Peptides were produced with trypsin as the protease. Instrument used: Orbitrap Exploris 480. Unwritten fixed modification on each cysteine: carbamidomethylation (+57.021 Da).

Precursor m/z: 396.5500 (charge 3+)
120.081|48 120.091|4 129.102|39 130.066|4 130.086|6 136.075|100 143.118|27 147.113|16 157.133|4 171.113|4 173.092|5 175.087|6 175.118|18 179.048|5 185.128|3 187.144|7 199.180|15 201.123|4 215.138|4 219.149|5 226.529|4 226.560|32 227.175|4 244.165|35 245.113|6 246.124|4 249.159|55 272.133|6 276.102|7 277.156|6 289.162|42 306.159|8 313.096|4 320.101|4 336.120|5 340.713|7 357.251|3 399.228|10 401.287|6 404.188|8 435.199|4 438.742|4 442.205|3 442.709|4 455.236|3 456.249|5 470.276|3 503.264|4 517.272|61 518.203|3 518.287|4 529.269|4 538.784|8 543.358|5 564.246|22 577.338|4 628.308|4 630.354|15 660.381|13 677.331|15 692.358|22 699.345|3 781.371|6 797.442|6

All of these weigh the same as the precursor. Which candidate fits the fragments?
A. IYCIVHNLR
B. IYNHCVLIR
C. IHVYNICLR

Answer B: IYNHCVLIR.

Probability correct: 98%
Fragment ions:
175.118,y_1
401.287,y_3
660.381,y_5
797.442,y_6
399.228,y_6^2
456.249,y_7^2
277.156,b_2
529.269,y_8-NH3^2
442.205,b_7-NH3^2
249.159,a_2
136.075,Imm-Y